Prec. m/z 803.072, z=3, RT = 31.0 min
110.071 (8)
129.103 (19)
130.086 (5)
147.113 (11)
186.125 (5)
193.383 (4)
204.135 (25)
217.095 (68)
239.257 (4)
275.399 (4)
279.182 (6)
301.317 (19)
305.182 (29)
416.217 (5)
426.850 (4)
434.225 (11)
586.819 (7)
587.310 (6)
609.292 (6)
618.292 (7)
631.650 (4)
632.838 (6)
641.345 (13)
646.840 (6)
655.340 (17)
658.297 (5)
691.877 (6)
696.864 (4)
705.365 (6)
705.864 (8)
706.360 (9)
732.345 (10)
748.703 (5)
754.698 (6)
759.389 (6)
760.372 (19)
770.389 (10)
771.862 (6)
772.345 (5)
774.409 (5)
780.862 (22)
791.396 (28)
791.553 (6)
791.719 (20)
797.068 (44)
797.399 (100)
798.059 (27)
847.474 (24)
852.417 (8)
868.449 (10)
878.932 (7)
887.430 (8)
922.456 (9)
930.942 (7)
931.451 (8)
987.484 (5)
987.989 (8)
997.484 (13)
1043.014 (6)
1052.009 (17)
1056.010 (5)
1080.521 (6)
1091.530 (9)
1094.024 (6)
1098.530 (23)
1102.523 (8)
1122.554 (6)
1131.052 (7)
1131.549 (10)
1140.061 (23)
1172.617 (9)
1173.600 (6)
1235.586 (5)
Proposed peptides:
1. KPAPRAPEPNNHTEYASIETGK (prob. 99%)
Modifications: none
Chemical formula: C104H163N31O35
Theoretical neutral mass: 2406.1928 Da
Bonds covered: 16 of 21
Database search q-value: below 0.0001
Measured neutral mass: 2406.194 Da
Explained peaks: 147.113 y1 +K | 204.135 y2 +G | 305.182 y3 +T | 434.225 y4 +E | 705.365 y7 +ASI | 868.449 y8 +Y | 997.484 y9 +E | 1098.530 y10 +T | 1235.586 y11 +H | 618.292 y11++ | 732.345 y13++ +NN | 780.862 y14++ +P | 1056.010 y19++ | 1091.530 y20++ +A | 1140.061 y21++ +P | 760.372 y21+++ | 847.474 b8 | 1172.617 b11 +PNN | 586.819 b11++ | 655.340 b12++ +H | 705.864 b13++ +T | 770.389 b14++ +E | 887.430 b16++ +YA | 930.942 b17++ +S | 987.484 b18++ +I | 1052.009 b19++ +E | 1102.523 b20++ +T | 1131.052 b21++ +G | 129.103 y1-H2O | 130.086 y1-NH3 | 186.125 y2-H2O | 416.217 y4-H2O | 1080.521 y10-H2O | 609.292 y11-H2O++ | 771.862 y14-H2O++ | 772.345 y14-NH3++ | 1131.549 y21-NH3++ | 279.182 b3-H2O | 646.840 b12-NH3++ | 696.864 b13-H2O++ | 878.932 b16-NH3++ | 922.456 b17-NH3++ | 1043.014 b19-H2O++ | 1094.024 b20-NH3++ | 1122.554 b21-NH3++ | 797.068 parent-H2O+++ | 797.399 parent-NH3+++ | 110.071 imm(H) | 706.360 b13++ isotope | 931.451 b17++ isotope | 987.989 b18++ isotope

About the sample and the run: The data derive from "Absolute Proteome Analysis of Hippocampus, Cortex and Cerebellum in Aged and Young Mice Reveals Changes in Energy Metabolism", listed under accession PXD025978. The analysed material came from Mus musculus. Sample details: strain: C57BL/10J; extract: SDS lysate, MED FASP LysC and trypsin digest. Protease: trypsin. Mass spectrometer: Q Exactive HF. Fragmentation method: HCD.